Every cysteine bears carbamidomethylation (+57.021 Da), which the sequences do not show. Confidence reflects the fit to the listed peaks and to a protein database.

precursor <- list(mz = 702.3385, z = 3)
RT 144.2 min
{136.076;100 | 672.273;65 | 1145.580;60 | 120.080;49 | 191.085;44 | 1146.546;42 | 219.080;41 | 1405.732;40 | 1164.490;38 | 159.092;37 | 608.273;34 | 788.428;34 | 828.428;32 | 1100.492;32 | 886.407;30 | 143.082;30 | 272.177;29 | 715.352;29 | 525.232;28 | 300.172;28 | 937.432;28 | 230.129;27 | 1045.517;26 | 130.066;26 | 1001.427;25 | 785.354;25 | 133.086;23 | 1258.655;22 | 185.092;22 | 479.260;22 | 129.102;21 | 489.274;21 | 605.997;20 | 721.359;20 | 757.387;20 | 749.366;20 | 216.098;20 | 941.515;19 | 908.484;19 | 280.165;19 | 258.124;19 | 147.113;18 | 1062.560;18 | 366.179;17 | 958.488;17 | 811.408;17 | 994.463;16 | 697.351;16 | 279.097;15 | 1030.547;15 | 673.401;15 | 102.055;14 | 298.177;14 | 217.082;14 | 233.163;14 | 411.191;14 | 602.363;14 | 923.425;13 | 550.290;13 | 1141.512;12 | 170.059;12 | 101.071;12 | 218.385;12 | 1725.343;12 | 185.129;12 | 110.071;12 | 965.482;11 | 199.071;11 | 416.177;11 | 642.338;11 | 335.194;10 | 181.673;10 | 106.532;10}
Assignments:
147.113 y1
411.191 y3
525.232 y4
672.273 y5
785.354 y6
886.407 y7
1001.427 y8
1164.490 y9
300.172 b2
757.387 b6
828.428 b7
941.515 b8
129.102 y1-18
608.273 y5-64
721.359 y6-64
937.432 y8-64
1100.492 y9-64
811.408 b7-17
272.177 a2
416.177 internal SQEA
101.071 imm(Q)
102.055 imm(E)
136.076 imm(Y)
159.092 imm(W)
Peptide matches:
  WLISQEAIYDTIM(ox)NM(diox)TK, 90%
Theoretical neutral mass: 2103.9857 Da
Matched intensity: 41%
Bonds covered: 11 of 16
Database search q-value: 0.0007
Protein's organism: Saccharomyces cerevisiae
Observed mass: 2103.994 Da
Order not shown by the fragments: W1-L2, I3-E6, M15-T16

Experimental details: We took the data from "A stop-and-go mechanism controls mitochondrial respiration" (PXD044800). The biological material was derived from Saccharomyces cerevisiae. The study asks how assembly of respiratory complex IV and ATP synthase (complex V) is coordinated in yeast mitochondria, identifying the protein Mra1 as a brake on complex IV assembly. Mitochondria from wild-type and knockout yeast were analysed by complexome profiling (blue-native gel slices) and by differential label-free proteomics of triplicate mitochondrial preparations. Sample conditions: material: mitochondria. The protease used was trypsin. For these measurements the instrument was Orbitrap Exploris 480.